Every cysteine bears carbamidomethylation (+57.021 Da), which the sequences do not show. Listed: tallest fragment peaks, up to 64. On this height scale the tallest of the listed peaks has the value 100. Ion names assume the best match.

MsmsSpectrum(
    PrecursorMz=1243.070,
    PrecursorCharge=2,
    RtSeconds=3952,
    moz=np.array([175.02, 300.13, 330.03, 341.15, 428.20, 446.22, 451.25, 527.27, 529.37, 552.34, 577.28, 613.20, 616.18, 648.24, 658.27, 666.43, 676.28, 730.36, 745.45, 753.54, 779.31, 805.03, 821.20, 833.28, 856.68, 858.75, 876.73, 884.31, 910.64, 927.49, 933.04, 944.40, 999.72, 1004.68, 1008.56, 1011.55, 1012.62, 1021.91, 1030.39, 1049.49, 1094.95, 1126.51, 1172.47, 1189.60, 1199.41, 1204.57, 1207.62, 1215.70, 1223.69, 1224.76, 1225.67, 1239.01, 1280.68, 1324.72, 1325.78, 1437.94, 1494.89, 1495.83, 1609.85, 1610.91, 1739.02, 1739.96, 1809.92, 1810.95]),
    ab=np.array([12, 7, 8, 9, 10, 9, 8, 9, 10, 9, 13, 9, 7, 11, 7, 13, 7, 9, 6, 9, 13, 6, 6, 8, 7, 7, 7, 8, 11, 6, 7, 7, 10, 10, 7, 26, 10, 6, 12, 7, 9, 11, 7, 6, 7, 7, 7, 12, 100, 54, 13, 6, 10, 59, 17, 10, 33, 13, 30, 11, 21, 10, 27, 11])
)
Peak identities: {"y3 +LYR": 451.25, "y4 +T": 552.34, "y5 +N": 666.43, "y7 +ML": 910.64, "y8 +T": 1011.55, "y9 +D": 1126.51, "y10 +P": 1223.69, "y11 +T": 1324.72, "y12 +L": 1437.94, "y13 +G": 1494.89, "y14 +D": 1609.85, "y15 +E": 1739.02, "y16 +A": 1809.92, "b6": 577.28, "b7 +V": 676.28, "b3-H2O": 330.03, "b7-H2O": 658.27, "b8-NH3": 730.36, "b11-H2O": 1030.39, "a7": 648.24, "y8 isotope": 1012.62, "y10 isotope": 1224.76, "y11 isotope": 1325.78, "y13 isotope": 1495.83, "y14 isotope": 1610.91, "y15 isotope": 1739.96, "y16 isotope": 1810.95}
Peptide: MSEGGDVAEDGLTPDTMLNTLYR
ID confidence: 0.99
Monoisotopic mass: 2484.1149 Da
Intensity explained: 65%
Backbone bonds with an ion: 14 of 22
Protein match: Uncharacterized protein (Tb08.5H5.720, Q57UI2)
Position in protein: 255-277
Order not fixed by the main ion series: M1-D6, M17-L18, L21-R23

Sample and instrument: The origin of the sample is Trypanosoma brucei. Biotin labelling (100 µM, 20 min), mitochondrial isolation, streptavidin bead pulldown, SDS-aided on-bead precipitation and trypsin digestion; nano-LC on a 65 cm CSH C18 column, Orbitrap Fusion Lumos, DDA with HCD and ion trap MS2. Sample conditions: strain: procyclic form 29-13; material: mitochondrial extract; extract: streptavidin pulldown of biotinylated proteins; genotype: RESC8-TurboID, RESC14 RNAi. Proteolysis: trypsin. Precursors were fragmented using HCD; instrument: Orbitrap Fusion Lumos. Fragment m/z values are accurate only to about 0.5.